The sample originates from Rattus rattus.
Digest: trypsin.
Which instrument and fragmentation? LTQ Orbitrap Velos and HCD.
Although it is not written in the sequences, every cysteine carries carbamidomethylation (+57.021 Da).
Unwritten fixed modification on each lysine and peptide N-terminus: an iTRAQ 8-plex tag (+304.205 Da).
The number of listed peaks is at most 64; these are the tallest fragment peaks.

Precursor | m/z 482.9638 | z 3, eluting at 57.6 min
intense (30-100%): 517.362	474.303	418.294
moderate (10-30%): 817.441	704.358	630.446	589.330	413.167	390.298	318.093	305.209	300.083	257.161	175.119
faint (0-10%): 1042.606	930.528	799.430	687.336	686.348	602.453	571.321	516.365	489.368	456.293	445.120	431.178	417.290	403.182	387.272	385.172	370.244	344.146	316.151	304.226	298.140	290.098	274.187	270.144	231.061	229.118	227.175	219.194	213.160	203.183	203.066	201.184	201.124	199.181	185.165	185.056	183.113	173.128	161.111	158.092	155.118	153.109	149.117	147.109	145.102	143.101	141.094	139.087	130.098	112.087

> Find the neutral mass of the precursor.
1445.870 Da; that is (m/z − 1.00728) times 3.

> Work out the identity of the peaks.
175.119 → y1
274.187 → y2
387.272 → y3
474.303 → y4
589.330 → y5
704.358 → y6
817.441 → y7
930.528 → y8
418.294 → b1
517.362 → b2
630.446 → b3
158.092 → y1-NH3
257.161 → y2-NH3
370.244 → y3-NH3
456.293 → y4-H2O
571.321 → y5-H2O
686.348 → y6-H2O
687.336 → y6-NH3
799.430 → y7-H2O
1042.606 → b7-H2O
390.298 → a1
489.368 → a2
602.453 → a3
173.128 → int SI-CO
183.113 → int SI-H2O
185.056 → int DS-H2O
185.165 → int VL-CO
199.181 → int LI-CO
201.124 → int SI
203.066 → int DS
213.160 → int VL
227.175 → int LI
229.118 → int ID
231.061 → int DD
298.140 → int DSI-H2O
300.083 → int DDS-H2O
316.151 → int DSI
318.093 → int DDS
344.146 → int IDD
431.178 → int IDDS
112.087 → Imm-R-NH3
305.209 → intact tag

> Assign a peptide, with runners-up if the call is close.
IVLIDDSIVR, 99%

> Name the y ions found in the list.
y1, y2, y3, y4, y5, y6, y7 and y8.

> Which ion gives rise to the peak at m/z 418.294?
What appears at m/z 418.294 is b1, namely the first residue (I), charge 1+.